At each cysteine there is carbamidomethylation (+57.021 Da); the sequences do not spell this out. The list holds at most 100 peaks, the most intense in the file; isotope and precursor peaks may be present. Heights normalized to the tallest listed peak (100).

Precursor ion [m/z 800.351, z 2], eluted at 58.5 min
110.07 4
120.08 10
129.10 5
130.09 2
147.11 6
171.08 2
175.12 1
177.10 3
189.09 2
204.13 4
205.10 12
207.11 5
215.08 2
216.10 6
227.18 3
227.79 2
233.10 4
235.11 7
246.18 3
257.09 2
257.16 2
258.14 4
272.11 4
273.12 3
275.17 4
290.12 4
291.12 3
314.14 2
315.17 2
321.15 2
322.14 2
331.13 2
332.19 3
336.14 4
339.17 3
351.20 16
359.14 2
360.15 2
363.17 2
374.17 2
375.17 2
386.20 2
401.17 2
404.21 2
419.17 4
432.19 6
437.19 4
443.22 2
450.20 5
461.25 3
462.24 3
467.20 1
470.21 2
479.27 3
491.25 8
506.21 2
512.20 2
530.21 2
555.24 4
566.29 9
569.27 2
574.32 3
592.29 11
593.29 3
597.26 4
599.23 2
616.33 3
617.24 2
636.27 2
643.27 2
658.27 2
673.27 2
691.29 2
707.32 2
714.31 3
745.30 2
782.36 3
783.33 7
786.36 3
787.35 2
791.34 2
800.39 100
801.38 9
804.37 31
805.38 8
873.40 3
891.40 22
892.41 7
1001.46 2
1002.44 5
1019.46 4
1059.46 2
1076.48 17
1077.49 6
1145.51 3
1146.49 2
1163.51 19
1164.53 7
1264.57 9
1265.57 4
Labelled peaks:
147.11	y1
275.17	y2
404.21	y3
491.25	y4
592.29	y5
707.32	y6
804.37	y7
891.40	y8
1019.46	y9
1076.48	y10
1163.51	y11
1264.57	y12
205.10	b2
336.14	b3
437.19	b4
129.10	y1-H2O
130.09	y1-NH3
257.16	y2-H2O
258.14	y2-NH3
386.20	y3-H2O
786.36	y7-H2O
787.35	y7-NH3
873.40	y8-H2O
1001.46	y9-H2O
1002.44	y9-NH3
1059.46	y10-NH3
1145.51	y11-H2O
1146.49	y11-NH3
419.17	b4-H2O
506.21	b5-H2O
691.29	b7-H2O
177.10	a2
791.34	p-H2O++
171.08	internal-TS-H2O
189.09	internal-TS
215.08	internal-MT-H2O
216.10	internal-QS
233.10	internal-MT
272.11	internal-GMT-H2O
273.12	internal-SGQ
290.12	internal-GMT
314.14	internal-PDT
360.15	internal-SGQS
374.17	internal-TSGQ
401.17	internal-SPDT
530.21	internal-PDTSE
658.27	internal-PDTSEQ
120.08	F immonium
593.29	y5 isotope
805.38	y7 isotope
892.41	y8 isotope
1077.49	y10 isotope
1164.53	y11 isotope
1265.57	y12 isotope
Candidates, best first:
* FGMTSGQSPDTSEQK - firm, 99%
Theoretical neutral mass: 1598.6883 Da
Explained intensity: 53%
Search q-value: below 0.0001
From protein: AHNAK nucleoprotein 2 (Ahnak2, A0A7N9VR94)
Position in protein: 319-333
Order taken from the database: F1-G2

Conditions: Taxon: Mus musculus. Digest: trypsin. Fragment spectra were generated by HCD and measured on Orbitrap Exploris 480.